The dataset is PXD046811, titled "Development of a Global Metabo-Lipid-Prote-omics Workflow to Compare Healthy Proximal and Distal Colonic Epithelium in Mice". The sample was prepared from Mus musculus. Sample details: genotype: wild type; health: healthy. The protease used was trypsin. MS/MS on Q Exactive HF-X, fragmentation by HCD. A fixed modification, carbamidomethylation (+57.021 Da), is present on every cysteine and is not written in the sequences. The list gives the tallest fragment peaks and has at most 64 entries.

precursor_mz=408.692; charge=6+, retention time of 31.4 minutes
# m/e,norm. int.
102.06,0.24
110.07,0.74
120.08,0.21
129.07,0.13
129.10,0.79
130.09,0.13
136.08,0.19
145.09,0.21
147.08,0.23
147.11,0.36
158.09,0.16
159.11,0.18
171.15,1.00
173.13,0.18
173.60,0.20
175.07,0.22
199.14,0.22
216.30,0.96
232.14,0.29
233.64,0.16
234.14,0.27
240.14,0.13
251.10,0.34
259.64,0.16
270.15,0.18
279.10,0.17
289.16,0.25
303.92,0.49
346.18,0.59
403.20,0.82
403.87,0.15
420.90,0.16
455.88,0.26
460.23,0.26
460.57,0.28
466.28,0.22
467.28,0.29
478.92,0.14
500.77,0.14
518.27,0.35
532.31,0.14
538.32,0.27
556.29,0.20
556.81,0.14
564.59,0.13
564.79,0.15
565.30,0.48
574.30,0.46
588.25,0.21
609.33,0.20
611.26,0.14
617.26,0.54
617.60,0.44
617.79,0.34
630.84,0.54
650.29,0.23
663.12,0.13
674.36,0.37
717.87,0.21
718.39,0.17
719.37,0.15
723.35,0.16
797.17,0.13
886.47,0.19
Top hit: VSTHDQELGHLNNHHNGGPGGGGR (prob. 60%)
Neutral mass: 2446.108 Da
Marked peaks: y(2) 232.14; y(3) 289.16; y(3)++ 145.09; y(4) 346.18; y(4)++ 173.60; y(5) 403.20; b(13)++ 723.35; y(1)-NH3 158.09; b(3)-H2O 270.15; b(6)-H2O 650.29; a(2) 159.11; imm(E) 102.06; imm(H) 110.07